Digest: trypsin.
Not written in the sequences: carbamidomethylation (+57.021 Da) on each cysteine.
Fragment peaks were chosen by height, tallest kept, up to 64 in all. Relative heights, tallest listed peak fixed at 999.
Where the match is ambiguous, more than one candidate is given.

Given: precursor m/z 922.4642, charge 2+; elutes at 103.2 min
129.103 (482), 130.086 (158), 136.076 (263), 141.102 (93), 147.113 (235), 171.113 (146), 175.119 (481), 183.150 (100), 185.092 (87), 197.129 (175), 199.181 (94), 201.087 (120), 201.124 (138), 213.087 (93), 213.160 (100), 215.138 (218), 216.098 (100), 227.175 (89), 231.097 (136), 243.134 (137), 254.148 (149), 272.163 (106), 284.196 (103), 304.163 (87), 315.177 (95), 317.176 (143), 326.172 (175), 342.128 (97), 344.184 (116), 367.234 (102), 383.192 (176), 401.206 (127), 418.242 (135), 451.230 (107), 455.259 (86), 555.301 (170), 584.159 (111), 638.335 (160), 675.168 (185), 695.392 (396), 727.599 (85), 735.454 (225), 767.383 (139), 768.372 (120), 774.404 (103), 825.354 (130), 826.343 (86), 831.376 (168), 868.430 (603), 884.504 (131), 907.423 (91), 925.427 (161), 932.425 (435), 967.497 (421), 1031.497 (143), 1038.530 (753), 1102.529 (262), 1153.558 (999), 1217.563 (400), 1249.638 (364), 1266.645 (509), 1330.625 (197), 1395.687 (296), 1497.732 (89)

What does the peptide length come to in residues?
Residues: 17.

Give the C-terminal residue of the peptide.
Residue: arginine (R).

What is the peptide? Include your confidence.
LGLTELDAVTEM(+15.99)HSGVR, secure, 99%

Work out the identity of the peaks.
175.119: y1+, 418.242: y4+, 555.301: y5+, 831.376: y7+, 932.425: y8+, 1031.497: y9+, 1102.529: y10+, 1217.563: y11+, 1330.625: y12+, 171.113: b2+, 284.196: b3+, 638.335: y6-CH4SO+, 767.383: y7-CH4SO+, 868.430: y8-CH4SO+, 967.497: y9-CH4SO+, 1038.530: y10-CH4SO+, 1153.558: y11-CH4SO+, 1266.645: y12-CH4SO+, 1395.687: y13-CH4SO+, 367.234: b4-H2O+, 254.148: internal GLT-H2O, 272.163: internal GLT, 326.172: internal LTE-H2O, 344.184: internal LTE, 401.206: internal GLTE

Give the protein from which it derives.
Taurocyamine kinase (Smp_194770, P16641), residues 357 to 373 (other genes whose proteins hold it: 1).

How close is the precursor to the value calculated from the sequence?
A theoretical m/z of 922.4646 puts the error at -0.4 ppm.

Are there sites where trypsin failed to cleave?
Missed sites: 0.

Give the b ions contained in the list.
b2 and b3.